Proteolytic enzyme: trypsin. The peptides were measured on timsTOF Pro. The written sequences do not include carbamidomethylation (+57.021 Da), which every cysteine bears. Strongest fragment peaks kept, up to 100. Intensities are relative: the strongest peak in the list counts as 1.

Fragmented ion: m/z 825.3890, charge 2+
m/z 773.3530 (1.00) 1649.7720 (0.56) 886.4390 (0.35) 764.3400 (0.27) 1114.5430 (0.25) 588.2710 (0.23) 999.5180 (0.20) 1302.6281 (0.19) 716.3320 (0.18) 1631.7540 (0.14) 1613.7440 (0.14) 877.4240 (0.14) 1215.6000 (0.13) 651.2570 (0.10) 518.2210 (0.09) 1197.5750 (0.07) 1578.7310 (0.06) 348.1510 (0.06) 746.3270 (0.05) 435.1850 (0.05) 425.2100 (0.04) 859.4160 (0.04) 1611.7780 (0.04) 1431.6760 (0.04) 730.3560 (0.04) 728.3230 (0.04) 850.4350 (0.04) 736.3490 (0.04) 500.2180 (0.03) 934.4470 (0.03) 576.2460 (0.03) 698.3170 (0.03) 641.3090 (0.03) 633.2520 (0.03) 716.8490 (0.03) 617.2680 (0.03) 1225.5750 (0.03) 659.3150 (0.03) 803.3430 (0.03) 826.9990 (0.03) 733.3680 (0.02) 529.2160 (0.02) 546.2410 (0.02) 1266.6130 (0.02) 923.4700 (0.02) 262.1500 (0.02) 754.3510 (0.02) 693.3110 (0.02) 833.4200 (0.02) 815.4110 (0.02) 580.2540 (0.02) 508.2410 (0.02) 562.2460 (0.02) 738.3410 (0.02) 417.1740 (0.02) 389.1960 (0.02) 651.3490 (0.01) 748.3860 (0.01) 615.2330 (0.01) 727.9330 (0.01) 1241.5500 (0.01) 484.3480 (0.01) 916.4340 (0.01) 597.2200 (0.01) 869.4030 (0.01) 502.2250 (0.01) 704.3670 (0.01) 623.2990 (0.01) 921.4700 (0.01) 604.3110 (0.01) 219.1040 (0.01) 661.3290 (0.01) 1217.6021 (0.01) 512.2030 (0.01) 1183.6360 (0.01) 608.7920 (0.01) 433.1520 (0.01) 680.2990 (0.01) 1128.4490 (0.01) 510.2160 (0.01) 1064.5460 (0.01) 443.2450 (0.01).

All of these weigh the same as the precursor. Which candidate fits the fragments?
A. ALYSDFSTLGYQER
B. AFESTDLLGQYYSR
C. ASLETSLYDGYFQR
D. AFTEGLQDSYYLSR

The answer is B.

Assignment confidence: 99%
Peak identities:
262.1500 y2
348.1510 b3
417.1740 b4-H2O
425.2100 y3
433.1520 internal-ESTD
435.1850 b4
443.2450 internal-TDLL
518.2210 b5-H2O
588.2710 y4
633.2520 b6-H2O
651.2570 b6
698.3170 y5-H2O
716.3320 y5
736.3490 a7
746.3270 b7-H2O
764.3400 b7
773.3530 y6
859.4160 b8-H2O
869.4030 y7-NH3
877.4240 b8
886.4390 y7
916.4340 b9-H2O
934.4470 b9
999.5180 y8
1114.5430 y9
1197.5750 y10-H2O
1215.6000 y10
1225.5750 b11
1302.6281 y11
1431.6760 y12
1578.7310 y13
1649.7720 parent